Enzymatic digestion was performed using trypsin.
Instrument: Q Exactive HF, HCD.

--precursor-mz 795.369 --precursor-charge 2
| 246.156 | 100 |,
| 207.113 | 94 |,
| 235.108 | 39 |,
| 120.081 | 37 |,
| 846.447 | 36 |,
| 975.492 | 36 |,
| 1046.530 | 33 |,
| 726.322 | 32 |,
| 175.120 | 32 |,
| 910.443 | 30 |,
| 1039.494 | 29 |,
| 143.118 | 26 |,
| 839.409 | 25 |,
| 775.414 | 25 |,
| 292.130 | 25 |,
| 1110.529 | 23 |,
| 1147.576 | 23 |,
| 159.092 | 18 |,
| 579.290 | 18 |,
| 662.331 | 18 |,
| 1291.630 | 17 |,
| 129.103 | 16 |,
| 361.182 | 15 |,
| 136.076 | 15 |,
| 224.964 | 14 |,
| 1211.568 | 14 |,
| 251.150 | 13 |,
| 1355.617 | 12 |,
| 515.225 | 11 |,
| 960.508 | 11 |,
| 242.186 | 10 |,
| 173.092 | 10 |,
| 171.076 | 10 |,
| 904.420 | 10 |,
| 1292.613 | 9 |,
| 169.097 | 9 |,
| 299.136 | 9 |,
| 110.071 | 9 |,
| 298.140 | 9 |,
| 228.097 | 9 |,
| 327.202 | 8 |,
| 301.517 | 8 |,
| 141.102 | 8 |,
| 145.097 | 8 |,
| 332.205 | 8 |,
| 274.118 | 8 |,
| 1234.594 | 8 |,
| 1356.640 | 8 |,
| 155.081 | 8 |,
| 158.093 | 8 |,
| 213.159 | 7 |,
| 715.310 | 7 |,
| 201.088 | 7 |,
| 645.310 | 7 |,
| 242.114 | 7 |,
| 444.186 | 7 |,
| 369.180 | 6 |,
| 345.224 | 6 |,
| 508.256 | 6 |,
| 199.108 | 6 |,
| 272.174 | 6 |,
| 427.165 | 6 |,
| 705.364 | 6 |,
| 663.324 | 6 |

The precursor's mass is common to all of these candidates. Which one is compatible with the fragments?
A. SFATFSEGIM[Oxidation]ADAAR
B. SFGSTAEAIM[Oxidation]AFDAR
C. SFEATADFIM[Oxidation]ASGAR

B = SFGSTAEAIM[Oxidation]AFDAR.

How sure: 99%
Peaks accounted for: 120.081 imm(F), 145.097 internal TA-CO, 155.081 internal TA-H2O, 158.093 y1-NH3, 173.092 internal TA, 175.120 y1, 201.088 internal AE, 207.113 a2, 235.108 b2, 246.156 y2, 274.118 b3-H2O, 292.130 b3, 361.182 y3, 508.256 y4, 579.290 y5, 662.331 y6-CH4SO, 726.322 y6, 775.414 y7-CH4SO, 839.409 y7, 846.447 y8-CH4SO, 910.443 y8, 975.492 y9-CH4SO, 1039.494 y9, 1046.530 y10-CH4SO, 1110.529 y10, 1147.576 y11-CH4SO, 1211.568 y11, 1291.630 y13-CH4SO, 1355.617 y13